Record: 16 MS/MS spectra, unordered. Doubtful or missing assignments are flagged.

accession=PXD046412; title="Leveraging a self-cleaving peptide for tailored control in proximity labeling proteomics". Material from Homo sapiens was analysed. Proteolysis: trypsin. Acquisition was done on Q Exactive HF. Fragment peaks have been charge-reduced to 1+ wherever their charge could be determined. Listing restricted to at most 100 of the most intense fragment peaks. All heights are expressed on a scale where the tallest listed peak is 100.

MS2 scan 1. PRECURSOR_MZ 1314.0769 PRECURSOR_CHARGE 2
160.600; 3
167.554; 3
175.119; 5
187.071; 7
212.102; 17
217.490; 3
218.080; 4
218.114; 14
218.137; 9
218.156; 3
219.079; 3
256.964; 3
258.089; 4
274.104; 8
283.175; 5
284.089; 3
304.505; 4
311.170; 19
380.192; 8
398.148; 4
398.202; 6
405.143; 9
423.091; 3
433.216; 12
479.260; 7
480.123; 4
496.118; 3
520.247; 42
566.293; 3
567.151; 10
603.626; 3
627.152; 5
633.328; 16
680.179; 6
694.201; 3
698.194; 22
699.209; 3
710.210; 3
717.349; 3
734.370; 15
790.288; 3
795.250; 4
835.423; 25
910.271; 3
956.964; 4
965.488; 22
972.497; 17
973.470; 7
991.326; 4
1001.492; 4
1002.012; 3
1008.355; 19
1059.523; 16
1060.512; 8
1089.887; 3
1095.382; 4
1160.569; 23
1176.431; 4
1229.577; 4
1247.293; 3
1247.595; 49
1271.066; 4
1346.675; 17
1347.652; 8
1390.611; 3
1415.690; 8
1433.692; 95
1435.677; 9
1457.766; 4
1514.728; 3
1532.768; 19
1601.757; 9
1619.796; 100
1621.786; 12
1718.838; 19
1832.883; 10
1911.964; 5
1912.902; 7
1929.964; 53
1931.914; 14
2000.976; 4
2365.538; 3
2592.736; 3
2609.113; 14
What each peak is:
y1 +R: 175.119
y5: 433.216
y6 +S: 520.247
y7 +I: 633.328
y8 +T: 734.370
y9 +T: 835.423
y10 +H: 972.497
y11 +S: 1059.523
y12 +T: 1160.569
y13 +S: 1247.595
y14 +V: 1346.675
y15 +S: 1433.692
y15(2+): 717.349
y16 +V: 1532.768
y17 +S: 1619.796
y18 +V: 1718.838
y19 +N: 1832.883
y20 +P: 1929.964
y20(2+): 965.488
y21 +A: 2000.976
b2 +MS: 219.079
b4 +GE: 405.143
b5 +C[Cysteinyl]: 627.152
b6 +A: 698.194
b7 +P: 795.250
b9 +NV: 1008.355
b10 +S: 1095.382
y13-18: 1229.577
y15-18: 1415.690
y16-18: 1514.728
y17-18: 1601.757
y20-18: 1911.964
y20-17: 1912.902
y20-17(2+): 956.964
b3-18: 258.089
b6-18: 680.179
b9-17: 991.326
b11-18: 1176.431
int(GE): 187.071
int(PN): 212.102
int(SGE): 274.104
int(PNV): 311.170
int(PNVS): 398.202
int(GEC[Cysteinyl]A): 480.123
int(SGEC[Cysteinyl]): 496.118
Sequences that fit:
  MSGEC[Cysteinyl]APNVSVSVSTSHTTISGGGSR - 90%
Precursor error: -1.1 ppm
Protein: Keratin, type II cytoskeletal 1 (KRT1, P04264)

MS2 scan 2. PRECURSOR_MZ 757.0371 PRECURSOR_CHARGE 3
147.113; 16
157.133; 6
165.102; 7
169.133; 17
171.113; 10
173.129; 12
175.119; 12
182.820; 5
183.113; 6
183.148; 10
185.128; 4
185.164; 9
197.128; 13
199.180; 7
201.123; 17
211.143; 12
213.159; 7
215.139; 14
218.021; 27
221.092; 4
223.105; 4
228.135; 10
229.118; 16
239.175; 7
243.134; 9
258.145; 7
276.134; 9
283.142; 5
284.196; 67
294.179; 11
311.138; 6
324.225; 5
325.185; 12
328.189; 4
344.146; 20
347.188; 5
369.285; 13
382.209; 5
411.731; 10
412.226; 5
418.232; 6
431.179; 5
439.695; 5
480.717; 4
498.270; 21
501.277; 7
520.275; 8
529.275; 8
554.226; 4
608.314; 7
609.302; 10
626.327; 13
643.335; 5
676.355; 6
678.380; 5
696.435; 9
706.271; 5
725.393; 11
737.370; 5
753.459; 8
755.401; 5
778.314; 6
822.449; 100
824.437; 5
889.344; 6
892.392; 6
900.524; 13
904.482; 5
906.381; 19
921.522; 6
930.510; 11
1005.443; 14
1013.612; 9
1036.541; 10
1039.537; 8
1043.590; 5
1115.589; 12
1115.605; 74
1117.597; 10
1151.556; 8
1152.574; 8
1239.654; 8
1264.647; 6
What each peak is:
y1 +K: 147.113
y2 +F: 294.179
y4 +GF: 498.270
y5 +Q: 626.327
y6 +V: 725.393
y7 +P: 822.449
y7(2+): 411.731
y8 +V: 921.522
y9 +D: 1036.541
y10 +D: 1151.556
y11 +L: 1264.647
b2 +LS: 201.123
b6: 778.314
b8 +GA: 906.381
b9 +V: 1005.443
y5-17: 609.302
y8-17: 904.482
b2-18: 183.113
b8-17: 889.344
a2: 173.129
int(GAV): 228.135
int(AVL): 284.196
int(PVQ): 325.185
int(LDD): 344.146
int(PVQG): 382.209
int(PVQGF): 529.275
Sequences that fit:
  LSC[Cysteinyl]QNLGAVLDDVPVQGFFK - 85%
  another sequence or form - 15%
Precursor error: -1.1 ppm
Protein: Protein RRP5 homolog (PDCD11, Q14690)

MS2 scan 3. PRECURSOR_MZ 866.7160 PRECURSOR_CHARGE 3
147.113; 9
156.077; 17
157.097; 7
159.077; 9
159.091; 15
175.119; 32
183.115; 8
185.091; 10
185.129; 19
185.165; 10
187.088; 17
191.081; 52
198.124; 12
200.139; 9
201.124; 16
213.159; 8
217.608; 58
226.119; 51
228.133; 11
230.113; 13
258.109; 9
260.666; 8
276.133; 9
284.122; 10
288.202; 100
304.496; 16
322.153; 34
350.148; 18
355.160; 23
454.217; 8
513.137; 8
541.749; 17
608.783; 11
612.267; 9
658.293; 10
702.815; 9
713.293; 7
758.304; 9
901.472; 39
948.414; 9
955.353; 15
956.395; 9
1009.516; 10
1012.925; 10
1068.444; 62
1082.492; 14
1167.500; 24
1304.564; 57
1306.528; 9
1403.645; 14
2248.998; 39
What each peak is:
y1 +R: 175.119
y2 +I: 288.202
y7: 955.353
y8 +L: 1068.444
y9 +V: 1167.500
y10 +H: 1304.564
y11 +V: 1403.645
y19: 2248.998
b2 +YW: 350.148
b6-17: 758.304
a2: 322.153
int(VL-28): 185.165
int(PQ-28): 198.124
int(VL): 213.159
int(PQ): 226.119
int(QE-28): 230.113
int(QE): 258.109
int(PQE): 355.160
immonium W: 159.091
Sequences that fit:
  YWPQEAGEYAVHVLC[Cysteinyl]NSEDIR - 35%
  another sequence or form - 65%

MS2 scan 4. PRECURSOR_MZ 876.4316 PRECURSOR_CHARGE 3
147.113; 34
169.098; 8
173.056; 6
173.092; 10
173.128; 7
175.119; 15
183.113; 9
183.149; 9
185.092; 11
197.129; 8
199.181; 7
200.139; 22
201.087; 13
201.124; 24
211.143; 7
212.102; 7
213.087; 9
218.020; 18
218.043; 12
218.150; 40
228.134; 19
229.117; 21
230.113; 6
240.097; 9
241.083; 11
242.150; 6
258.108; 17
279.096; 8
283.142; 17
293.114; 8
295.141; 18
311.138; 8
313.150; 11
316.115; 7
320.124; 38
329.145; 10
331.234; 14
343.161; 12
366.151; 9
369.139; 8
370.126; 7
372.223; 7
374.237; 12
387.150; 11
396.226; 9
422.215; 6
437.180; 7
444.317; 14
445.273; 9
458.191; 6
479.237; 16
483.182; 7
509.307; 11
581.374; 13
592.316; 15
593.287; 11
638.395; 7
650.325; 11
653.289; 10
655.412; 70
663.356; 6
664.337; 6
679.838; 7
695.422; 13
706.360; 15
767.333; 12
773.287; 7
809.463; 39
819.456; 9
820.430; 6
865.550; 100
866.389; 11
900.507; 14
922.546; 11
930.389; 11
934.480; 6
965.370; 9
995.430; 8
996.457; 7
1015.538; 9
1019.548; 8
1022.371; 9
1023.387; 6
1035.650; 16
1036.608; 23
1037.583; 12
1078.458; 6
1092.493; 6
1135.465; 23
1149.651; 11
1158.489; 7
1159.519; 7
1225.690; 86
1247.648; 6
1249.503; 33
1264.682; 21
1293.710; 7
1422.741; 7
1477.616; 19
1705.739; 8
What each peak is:
y1 +K: 147.113
y2 +A: 218.150
y3 +I: 331.234
y4 +L: 444.317
y5 +H: 581.374
y6 +N: 695.422
y7 +N: 809.463
y8 +I: 922.546
y9 +N[Deamidated]: 1037.583
y16(2+): 900.507
b2 +GD: 173.056
b3 +F: 320.124
b4 +Y: 483.182
b8: 965.370
b9 +G: 1022.371
b10 +I: 1135.465
b11 +N: 1249.503
b13 +ID: 1477.616
b15 +LN[Deamidated]: 1705.739
b19(2+): 1092.493
y2-18: 200.139
y2-17: 201.124
int(NID): 343.161
int(NNH): 366.151
int(HGIN): 422.215
int(INNH): 479.237
Sequences that fit:
  GDFYESEHGINIDLN[Deamidated]INNHLIAK - 70%
  GDFYESEHGINIDLNINNHLIAK at M+1 - 30%
The extra dalton could be deamidation or an isotope peak.
Protein: Protein SON (SON, P18583)

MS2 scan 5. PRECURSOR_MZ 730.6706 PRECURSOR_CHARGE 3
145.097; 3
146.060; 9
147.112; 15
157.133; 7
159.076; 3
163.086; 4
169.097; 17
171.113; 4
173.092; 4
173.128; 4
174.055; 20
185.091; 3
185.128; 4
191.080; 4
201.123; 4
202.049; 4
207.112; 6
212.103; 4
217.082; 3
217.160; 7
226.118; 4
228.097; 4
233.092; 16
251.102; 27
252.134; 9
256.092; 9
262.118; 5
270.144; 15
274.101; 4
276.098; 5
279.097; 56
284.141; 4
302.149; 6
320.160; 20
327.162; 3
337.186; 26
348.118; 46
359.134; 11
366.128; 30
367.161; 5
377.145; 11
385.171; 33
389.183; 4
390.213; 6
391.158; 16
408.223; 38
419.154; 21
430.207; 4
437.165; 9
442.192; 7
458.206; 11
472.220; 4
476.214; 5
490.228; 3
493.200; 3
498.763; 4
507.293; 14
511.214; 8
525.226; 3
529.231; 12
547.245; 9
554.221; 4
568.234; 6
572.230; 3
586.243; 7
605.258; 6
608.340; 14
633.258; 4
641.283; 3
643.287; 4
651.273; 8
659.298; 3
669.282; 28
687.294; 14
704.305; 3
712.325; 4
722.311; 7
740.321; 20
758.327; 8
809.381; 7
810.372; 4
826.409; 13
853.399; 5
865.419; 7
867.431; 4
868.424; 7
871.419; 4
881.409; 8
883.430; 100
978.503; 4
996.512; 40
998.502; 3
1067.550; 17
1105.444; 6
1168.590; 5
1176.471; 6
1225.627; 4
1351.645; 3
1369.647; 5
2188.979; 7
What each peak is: no assignments
Sequences that fit: unassigned

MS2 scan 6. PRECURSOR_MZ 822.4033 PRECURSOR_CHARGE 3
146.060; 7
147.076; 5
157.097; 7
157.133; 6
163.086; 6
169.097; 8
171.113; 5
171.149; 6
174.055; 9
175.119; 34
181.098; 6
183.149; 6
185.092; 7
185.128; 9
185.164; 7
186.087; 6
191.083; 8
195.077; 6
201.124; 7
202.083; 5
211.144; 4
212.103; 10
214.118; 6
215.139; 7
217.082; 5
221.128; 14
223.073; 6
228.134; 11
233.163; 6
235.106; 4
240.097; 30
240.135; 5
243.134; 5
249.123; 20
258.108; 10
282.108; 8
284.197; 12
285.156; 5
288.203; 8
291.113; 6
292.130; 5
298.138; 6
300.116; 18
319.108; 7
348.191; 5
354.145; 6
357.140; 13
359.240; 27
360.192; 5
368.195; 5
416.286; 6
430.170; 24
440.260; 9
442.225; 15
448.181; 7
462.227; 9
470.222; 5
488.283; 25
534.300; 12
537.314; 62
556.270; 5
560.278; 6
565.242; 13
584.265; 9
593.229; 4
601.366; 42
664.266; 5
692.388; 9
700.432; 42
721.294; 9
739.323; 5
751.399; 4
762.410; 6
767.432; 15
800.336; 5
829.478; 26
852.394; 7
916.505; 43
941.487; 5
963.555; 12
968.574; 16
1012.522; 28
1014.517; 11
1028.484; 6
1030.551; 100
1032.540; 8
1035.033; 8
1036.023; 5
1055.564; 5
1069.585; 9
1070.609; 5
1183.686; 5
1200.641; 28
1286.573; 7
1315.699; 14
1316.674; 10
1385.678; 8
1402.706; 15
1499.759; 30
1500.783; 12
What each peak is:
y1 +R: 175.119
y2 +I: 288.203
y3 +A: 359.240
y4 +E: 488.283
y5 +L: 601.366
y6 +V: 700.432
y7 +E: 829.478
y8 +S: 916.505
y9 +N: 1030.551
y11 +GI: 1200.641
y12 +D: 1315.699
y13 +S: 1402.706
y14 +P: 1499.759
b2 +EQ: 258.108
b3 +W[Trp->Kynurenin]: 448.181
b7: 852.394
y13-17: 1385.678
b2-18: 240.097
b3-18: 430.170
b4-18: 593.229
b5-18: 664.266
b6-18: 721.294
int(PS-28): 157.097
int(AI-28): 157.133
int(GI): 171.113
int(PS): 185.092
int(AI): 185.128
int(NS): 202.083
int(NP): 212.103
int(LE-28): 215.139
int(SE): 217.082
int(IN): 228.134
int(YA): 235.106
int(LE): 243.134
int(PSD-18): 282.108
int(GIN): 285.156
int(YAG): 292.130
int(PSD): 300.116
int(W[Trp->Kynurenin]Y): 354.145
int(PSDG): 357.140
int(PSDGI): 470.222
int(PSDGIN): 584.265
Sequences that fit:
  EQW[Trp->Kynurenin]YAGINPSDGINSEVLEAIR - 90%
Precursor error: +0.4 ppm
Protein: Mitotic interactor and substrate of PLK1 (MISP, Q8IVT2)

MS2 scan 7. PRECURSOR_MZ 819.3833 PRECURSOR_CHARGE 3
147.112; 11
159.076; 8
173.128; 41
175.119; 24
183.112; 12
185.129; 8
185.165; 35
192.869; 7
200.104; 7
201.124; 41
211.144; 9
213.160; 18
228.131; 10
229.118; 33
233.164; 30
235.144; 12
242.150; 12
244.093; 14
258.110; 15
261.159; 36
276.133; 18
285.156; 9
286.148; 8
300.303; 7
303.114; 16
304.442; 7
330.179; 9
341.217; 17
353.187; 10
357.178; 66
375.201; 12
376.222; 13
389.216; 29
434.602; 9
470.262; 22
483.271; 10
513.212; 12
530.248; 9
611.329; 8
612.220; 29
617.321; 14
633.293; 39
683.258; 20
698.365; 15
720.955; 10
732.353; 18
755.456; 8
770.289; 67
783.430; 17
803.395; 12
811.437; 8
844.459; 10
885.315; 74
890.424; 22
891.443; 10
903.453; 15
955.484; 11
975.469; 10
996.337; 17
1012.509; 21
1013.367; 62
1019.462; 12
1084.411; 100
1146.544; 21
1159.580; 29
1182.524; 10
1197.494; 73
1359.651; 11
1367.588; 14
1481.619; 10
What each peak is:
y1 +R: 175.119
y4 +C[Cysteinyl]SQ: 612.220
y5 +A: 683.258
y6 +S: 770.289
y7 +D: 885.315
y8 +Q: 1013.367
y9 +A: 1084.411
y10 +L: 1197.494
y12 +GI: 1367.588
y13 +N: 1481.619
b2 +VE: 229.118
b3 +Q: 357.178
b4 +L: 470.262
b5 +F: 617.321
b7 +QV: 844.459
b10 +MNG: 1146.544
y2-17: 286.148
y8-17: 996.337
a2: 201.124
int(SA): 159.076
int(LA): 185.129
int(AQ): 200.104
int(QV): 228.131
int(LF-28): 233.164
int(QL): 242.150
int(QD): 244.093
int(EQ): 258.110
int(LF): 261.159
int(FQ): 276.133
int(NGI): 285.156
int(FQV): 375.201
int(QLF): 389.216
Sequences that fit:
  VEQLFQVMNGILAQDSAC[Cysteinyl]SQR - 85%
  another sequence or form - 15%
Precursor error: -0.5 ppm
Protein: DNA-dependent protein kinase catalytic subunit (PRKDC, P78527)

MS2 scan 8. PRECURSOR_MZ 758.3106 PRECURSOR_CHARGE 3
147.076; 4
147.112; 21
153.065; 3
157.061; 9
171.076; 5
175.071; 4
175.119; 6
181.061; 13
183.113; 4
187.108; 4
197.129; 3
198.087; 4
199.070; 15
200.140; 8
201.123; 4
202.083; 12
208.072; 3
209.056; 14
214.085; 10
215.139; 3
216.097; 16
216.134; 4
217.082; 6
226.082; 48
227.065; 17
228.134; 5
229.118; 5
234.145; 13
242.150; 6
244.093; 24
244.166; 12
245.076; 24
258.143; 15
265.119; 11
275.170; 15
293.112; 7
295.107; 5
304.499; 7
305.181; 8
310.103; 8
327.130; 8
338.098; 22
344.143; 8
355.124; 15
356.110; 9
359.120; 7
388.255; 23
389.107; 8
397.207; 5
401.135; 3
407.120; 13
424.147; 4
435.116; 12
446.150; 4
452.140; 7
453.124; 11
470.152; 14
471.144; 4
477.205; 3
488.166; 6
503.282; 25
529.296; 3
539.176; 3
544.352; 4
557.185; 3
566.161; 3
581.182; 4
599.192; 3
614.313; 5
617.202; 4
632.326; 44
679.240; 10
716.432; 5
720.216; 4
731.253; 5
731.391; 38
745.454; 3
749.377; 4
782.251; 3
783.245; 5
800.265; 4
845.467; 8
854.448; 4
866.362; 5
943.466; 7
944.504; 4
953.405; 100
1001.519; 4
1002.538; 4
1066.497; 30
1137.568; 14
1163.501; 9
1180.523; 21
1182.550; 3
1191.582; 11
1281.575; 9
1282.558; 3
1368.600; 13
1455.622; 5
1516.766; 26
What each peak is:
y1 +K: 147.112
y2 +Q: 275.170
y3 +L: 388.255
y4 +D: 503.282
y5 +E: 632.326
y6 +V: 731.391
y7 +C[Cysteinyl]: 953.405
y7(2+): 477.205
y8 +L: 1066.497
y9 +N: 1180.523
y10 +T: 1281.575
y11 +S: 1368.600
y12 +S: 1455.622
b2 +EN: 244.093
b4 +ED: 488.166
b5 +E: 617.202
b6 +N: 731.253
y2-17: 258.143
y5-18: 614.313
y9-17: 1163.501
b2-18: 226.082
b2-17: 227.065
b3-18: 355.124
b3-17: 356.110
b4-18: 470.152
b5-18: 599.192
b7-18: 800.265
a2: 216.097
int(SS-28): 147.076
int(SS-18): 157.061
int(SS): 175.071
int(NL-28): 200.140
int(VE-28): 201.123
int(NS): 202.083
int(ED-28): 217.082
int(NL): 228.134
int(VE): 229.118
int(LQ): 242.150
int(ED): 245.076
int(VED): 344.143
int(NED): 359.120
int(DENS): 446.150
int(C[Cysteinyl]VED): 566.161
Sequences that fit:
  ENEDENSSSTNLC[Cysteinyl]VEDLQK - 90%
Precursor error: -0.3 ppm
Protein: Lymphoid-specific helicase (HELLS, Q9NRZ9)

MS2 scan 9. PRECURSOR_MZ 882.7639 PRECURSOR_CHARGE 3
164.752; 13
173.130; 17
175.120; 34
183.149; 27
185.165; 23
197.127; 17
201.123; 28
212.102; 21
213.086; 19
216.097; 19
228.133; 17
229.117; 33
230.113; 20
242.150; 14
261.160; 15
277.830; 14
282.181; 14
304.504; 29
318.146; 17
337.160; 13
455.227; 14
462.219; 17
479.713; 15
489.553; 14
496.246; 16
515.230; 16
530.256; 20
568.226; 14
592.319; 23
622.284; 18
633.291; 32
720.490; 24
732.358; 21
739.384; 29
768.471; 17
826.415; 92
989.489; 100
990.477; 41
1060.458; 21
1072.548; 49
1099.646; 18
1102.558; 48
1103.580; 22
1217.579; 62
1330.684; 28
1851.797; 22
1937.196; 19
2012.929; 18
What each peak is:
y1 +R: 175.120
y4 +W[Trp->Kynurenin]LN: 592.319
y5 +F: 739.384
y6 +S: 826.415
y7 +Y: 989.489
y8 +I: 1102.558
y9 +D: 1217.579
y10 +L: 1330.684
b3 +ATG: 230.113
b6 +ATQ: 530.256
b3-18: 212.102
Sequences that fit:
  ATGATQQDANASSLLDIYSFW[Trp->Kynurenin]LNR - 40%
  another sequence or form - 60%

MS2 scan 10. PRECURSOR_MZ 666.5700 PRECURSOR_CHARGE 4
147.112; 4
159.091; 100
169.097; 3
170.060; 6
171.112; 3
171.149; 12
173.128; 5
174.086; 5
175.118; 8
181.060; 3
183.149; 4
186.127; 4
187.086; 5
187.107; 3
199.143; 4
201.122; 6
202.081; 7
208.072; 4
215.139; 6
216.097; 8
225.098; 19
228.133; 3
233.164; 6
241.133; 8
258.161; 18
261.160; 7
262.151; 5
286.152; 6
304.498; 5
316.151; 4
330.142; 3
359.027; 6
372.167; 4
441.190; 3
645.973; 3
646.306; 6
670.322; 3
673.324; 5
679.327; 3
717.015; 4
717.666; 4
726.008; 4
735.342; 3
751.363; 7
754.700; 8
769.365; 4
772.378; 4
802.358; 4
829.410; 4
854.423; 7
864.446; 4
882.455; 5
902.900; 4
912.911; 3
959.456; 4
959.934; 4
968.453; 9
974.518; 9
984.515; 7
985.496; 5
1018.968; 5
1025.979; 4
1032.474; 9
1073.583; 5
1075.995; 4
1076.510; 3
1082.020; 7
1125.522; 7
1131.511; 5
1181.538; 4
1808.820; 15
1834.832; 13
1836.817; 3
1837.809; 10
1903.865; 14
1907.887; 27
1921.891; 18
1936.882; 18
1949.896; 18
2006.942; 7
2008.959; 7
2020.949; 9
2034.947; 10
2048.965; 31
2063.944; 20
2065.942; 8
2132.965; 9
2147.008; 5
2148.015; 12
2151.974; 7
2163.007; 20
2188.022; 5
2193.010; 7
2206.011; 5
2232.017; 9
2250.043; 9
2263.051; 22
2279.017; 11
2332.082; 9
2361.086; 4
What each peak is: no assignments
Sequences that fit: not identified

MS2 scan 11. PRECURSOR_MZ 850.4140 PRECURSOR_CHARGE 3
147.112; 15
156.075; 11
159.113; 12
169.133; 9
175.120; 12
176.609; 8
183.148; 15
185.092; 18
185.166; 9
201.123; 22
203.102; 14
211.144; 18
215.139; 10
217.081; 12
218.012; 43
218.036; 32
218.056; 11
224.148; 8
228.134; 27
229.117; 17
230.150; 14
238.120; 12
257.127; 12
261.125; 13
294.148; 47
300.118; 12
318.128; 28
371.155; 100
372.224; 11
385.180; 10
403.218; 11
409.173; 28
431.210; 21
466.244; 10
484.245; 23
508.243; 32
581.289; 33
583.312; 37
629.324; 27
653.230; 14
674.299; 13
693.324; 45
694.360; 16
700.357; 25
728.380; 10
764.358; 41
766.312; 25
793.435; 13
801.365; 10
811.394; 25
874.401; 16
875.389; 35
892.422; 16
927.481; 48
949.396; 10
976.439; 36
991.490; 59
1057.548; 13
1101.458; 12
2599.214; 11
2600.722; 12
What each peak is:
y1 +K: 147.112
y2 +M[Oxidation]: 294.148
y3 +D: 409.173
y4 +V: 508.243
y6 +GQ: 693.324
y7 +A: 764.358
y8 +Q: 892.422
y9 +V: 991.490
b2 +TT: 203.102
b3 +D: 318.128
b4 +L: 431.210
b5 +C[Cysteinyl]: 653.230
b6 +I: 766.312
b8 +PL: 976.439
y2-64: 230.150
y6-64: 629.324
y7-64: 700.357
y8-18: 874.401
y8-17: 875.389
b2-18: 185.092
b3-18: 300.118
a4: 403.218
int(PSAD): 371.155
int(QAGQ): 385.180
int(PLPSAD): 581.289
Sequences that fit:
  TTDLC[Cysteinyl]IPLPSADLVVQAGQVDM[Oxidation]K - 90%
Precursor error: -0.8 ppm
Protein: Protein AHNAK2 (AHNAK2, Q8IVF2)

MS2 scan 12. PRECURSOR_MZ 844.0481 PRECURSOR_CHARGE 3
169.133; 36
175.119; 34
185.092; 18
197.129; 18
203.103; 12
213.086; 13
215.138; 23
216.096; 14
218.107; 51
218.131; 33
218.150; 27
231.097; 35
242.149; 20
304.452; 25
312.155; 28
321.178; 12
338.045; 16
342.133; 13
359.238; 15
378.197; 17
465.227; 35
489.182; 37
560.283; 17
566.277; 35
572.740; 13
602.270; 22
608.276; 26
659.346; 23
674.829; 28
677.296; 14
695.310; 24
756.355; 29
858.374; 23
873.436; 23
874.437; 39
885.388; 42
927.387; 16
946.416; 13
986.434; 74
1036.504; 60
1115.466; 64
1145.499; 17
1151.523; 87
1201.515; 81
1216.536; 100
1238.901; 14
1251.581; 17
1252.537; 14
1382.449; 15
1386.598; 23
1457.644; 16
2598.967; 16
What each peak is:
y3 +SSK: 321.178
y4 +G: 378.197
y5 +S: 465.227
y6 +T: 566.277
y7 +W[Trp->Kynurenin]: 756.355
y8 +E: 885.388
y9 +T: 986.434
y10 +E: 1115.466
y11 +T: 1216.536
y21(2+): 1151.523
b5: 608.276
b6 +S: 695.310
b7 +Y: 858.374
b11: 1201.515
b6-18: 677.296
b8-18: 927.387
int(IT-18): 197.129
int(TE-28): 203.103
int(TE-18): 213.086
int(IT): 215.138
int(QS): 216.096
int(TE): 231.097
int(AGI): 242.149
Sequences that fit:
  VEHNQSYSQAGITETEW[Trp->Kynurenin]TSGSSK - 90%
Precursor error: -1.2 ppm
Protein: Lamina-associated polypeptide 2, isoforms beta/gamma (TMPO, P42167)

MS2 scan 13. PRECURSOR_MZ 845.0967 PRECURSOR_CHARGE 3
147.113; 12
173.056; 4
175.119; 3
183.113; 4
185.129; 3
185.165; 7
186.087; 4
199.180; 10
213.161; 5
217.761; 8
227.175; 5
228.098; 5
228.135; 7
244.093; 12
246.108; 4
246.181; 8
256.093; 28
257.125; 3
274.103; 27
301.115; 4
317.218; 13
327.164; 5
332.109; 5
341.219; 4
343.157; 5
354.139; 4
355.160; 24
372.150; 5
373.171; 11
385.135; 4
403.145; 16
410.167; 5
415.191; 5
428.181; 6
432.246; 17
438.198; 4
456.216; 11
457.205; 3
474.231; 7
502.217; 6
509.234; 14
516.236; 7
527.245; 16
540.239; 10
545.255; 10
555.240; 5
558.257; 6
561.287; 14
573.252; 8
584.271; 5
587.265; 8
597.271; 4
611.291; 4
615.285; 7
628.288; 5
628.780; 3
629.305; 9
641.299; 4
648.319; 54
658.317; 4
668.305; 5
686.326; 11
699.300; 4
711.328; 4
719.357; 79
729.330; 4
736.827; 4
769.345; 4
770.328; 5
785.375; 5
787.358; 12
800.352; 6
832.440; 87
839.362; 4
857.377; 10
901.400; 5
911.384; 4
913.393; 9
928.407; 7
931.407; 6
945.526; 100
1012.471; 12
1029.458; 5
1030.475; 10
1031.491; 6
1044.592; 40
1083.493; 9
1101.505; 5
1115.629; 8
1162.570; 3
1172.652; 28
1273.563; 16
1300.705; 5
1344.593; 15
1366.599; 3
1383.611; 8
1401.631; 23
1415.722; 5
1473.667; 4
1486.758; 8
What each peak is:
y1 +K: 147.113
y3 +LG: 317.218
y4 +D: 432.246
y5 +E: 561.287
y6 +S: 648.319
y7 +H: 785.375
a3: 274.103
Sequences that fit:
  ADDFLQDYTLLINILHSEDLGK - 55%
  another sequence or form - 45%

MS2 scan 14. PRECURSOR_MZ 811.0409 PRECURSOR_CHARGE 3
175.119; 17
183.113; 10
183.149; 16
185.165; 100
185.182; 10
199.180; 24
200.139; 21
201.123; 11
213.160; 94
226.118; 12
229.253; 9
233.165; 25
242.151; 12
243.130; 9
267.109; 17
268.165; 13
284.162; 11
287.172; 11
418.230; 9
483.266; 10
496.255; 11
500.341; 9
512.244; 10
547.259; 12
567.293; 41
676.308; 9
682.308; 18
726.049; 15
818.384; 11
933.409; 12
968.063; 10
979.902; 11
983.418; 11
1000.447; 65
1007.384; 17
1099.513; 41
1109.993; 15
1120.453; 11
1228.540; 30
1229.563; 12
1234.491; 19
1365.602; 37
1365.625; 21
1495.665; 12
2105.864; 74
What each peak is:
y1 +R: 175.119
y4 +SSF: 496.255
y5 +A: 567.293
y6 +D: 682.308
y8 +W[Trp->Kynurenin]Q: 1000.447
y9 +V: 1099.513
y10 +E: 1228.540
y11 +H: 1365.625
y16(2+): 979.902
y17 +F: 2105.864
y18(2+) +I: 1109.993
b2 +VL: 213.160
y8-17: 983.418
a2: 185.165
int(EH): 267.109
Sequences that fit:
  VLIFDDSFEHEVW[Trp->Kynurenin]QDASSFR - 90%
Precursor error: -4.9 ppm
Protein: Aspartyl/asparaginyl beta-hydroxylase (ASPH, Q12797)

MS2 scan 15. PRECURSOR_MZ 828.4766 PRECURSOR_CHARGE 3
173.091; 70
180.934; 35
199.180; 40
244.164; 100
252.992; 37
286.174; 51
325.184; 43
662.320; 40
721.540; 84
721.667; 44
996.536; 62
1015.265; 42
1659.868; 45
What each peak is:
y2 +PK: 244.164
Sequences that fit:
  IVTSGLIM[Oxidation]QLLAGAKIIEVGDTPK - 45%
  TALLDAAGVASLLTTAEVVVTEIPK at M+1 - 5%
  another sequence or form - 50%
The evidence is split between these peptides.

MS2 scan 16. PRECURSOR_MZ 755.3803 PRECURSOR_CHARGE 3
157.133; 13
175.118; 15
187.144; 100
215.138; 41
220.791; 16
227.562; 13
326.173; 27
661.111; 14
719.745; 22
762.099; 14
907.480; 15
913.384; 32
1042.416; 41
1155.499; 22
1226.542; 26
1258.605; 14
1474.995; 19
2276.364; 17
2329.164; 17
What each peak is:
y1 +R: 175.118
y7: 913.384
y8 +E: 1042.416
y9 +L: 1155.499
y10 +A: 1226.542
b2 +TL: 215.138
b9-18: 907.480
a2: 187.144
Sequences that fit:
  TLSNPLDLALALETTNSLC[Cysteinyl]R - 35%
  another sequence or form - 65%